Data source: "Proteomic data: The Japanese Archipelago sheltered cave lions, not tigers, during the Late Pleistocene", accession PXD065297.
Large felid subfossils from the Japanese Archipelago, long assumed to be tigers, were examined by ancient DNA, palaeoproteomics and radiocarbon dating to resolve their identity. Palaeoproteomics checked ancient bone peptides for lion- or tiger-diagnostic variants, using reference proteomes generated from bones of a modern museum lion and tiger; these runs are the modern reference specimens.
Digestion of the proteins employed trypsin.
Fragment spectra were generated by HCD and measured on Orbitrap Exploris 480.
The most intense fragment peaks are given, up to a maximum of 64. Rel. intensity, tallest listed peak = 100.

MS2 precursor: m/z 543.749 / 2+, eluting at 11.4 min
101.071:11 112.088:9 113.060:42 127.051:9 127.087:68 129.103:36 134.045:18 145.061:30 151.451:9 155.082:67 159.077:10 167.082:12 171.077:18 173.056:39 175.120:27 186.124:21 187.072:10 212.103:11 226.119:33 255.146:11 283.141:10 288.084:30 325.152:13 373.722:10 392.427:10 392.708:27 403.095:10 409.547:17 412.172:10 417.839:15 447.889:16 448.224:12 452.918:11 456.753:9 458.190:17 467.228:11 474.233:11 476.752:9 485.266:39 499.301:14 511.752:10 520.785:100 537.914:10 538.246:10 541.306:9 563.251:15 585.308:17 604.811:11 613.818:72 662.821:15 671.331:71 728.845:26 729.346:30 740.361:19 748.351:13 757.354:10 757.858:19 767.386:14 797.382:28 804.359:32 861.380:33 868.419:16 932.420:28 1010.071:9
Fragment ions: 134.045 = y1 | 563.251 = y5 | 804.359 = y8 | 861.380 = y9 | 932.420 = y10 | 155.082 = b2 | 226.119 = b3 | 283.141 = b4 | 467.228 = b6 | 740.361 = y8-CH4SO | 797.382 = y9-CH4SO | 868.419 = y10-CH4SO | 127.087 = a2 | 255.146 = a4 | 511.752 = parent-CH4SO^2
Top candidate: GPAGPSGPM[+15.9949]GKD 0.75; alternatively GPAGPSGP[+15.9949]MGKD 0.25
Precursor neutral mass: 1085.483 Da